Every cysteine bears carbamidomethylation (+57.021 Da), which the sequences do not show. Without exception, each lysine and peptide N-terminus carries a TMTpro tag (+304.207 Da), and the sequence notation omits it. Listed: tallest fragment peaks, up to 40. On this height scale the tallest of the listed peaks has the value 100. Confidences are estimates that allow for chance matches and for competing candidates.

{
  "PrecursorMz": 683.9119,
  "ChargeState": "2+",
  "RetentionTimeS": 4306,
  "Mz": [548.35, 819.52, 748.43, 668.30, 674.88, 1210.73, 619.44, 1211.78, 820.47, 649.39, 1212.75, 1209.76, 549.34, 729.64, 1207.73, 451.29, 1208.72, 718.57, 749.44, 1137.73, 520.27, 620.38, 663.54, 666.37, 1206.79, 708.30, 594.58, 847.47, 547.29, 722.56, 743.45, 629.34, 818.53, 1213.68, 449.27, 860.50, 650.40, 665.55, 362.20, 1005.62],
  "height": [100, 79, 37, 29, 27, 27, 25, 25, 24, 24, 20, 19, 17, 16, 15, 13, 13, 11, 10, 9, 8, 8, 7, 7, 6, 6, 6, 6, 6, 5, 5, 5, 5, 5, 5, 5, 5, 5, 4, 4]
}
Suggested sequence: GSAEVAPK, probability 0.99
Mods: only the fixed ones; Chemical formula: C48[13C]14H105N11[15N]4O18; Matched intensity: 62%; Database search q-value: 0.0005
Assigned peaks:
| m/z | ion |
|---|---|
| 362.20 | b1 |
| 449.27 | b2 |
| 451.29 | y1 |
| 520.27 | b3 |
| 548.35 | y2 |
| 549.34 | y2 13C |
| 619.44 | y3 |
| 620.38 | y3 13C |
| 649.39 | b4 |
| 650.40 | b4 13C |
| 674.88 | prec-H2O²⁺ |
| 718.57 | y4 |
| 748.43 | b5 |
| 749.44 | b5 13C |
| 819.52 | b6 |
| 820.47 | b6 13C |
| 847.47 | y5 |
| 1005.62 | y7 |

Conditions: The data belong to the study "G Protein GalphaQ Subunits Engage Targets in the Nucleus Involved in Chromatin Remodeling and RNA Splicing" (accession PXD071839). Biological source: Homo sapiens. Experimental condition: strain: HEK293A; material: cells; extract: streptavidin pulldown of biotinylated proteins; multiplexed conditions: Galphaq(Q209L)-TurboID, Galphaq(wild type)-TurboID, TurboID-CaaX control. Peptides were generated by digestion with trypsin. Instrument and fragmentation method: Orbitrap Fusion, CID. Expect fragment mass errors of up to 0.5 m/z.